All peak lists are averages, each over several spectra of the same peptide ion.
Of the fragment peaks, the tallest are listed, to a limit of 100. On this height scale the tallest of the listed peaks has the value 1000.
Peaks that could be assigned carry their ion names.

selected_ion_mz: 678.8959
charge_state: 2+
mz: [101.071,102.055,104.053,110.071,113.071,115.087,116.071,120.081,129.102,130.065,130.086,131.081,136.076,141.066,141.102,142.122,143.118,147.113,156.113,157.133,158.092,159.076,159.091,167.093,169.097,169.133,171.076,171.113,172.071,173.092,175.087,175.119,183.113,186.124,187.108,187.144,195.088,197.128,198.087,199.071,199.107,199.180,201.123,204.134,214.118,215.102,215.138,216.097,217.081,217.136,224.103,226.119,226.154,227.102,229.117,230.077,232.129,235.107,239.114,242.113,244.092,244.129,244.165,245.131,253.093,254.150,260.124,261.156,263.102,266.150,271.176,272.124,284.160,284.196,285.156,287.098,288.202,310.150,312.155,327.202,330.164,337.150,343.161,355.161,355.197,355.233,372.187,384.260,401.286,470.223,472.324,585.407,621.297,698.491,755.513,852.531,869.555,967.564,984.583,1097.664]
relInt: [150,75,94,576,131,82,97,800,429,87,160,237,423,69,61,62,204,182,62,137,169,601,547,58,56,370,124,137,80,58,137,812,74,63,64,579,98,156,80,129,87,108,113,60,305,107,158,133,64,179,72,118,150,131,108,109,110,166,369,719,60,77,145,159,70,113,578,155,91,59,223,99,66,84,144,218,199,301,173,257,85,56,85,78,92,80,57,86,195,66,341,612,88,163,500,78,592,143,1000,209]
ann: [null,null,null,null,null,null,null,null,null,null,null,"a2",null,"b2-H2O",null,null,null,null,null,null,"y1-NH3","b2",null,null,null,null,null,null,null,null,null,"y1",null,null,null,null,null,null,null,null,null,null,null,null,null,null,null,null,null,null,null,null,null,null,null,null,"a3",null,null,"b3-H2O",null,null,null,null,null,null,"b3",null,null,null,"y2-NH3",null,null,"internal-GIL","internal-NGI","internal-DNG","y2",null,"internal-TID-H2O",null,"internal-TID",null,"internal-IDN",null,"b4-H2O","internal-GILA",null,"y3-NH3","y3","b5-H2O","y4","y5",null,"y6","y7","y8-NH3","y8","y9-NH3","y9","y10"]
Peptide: TGTIDNGILALIR
Certainty: 99%
Mods: none
Formula: C59H105N17O19
Calculated monoisotopic mass: 1355.7773 Da
From protein: Putative basic amino acid antiporter YfcC (yfcC, P39263)
Protein positions: 129-141
Stretches of unproven order: T1-G2

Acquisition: The sample was sourced from Escherichia coli. Fragmented by HCD.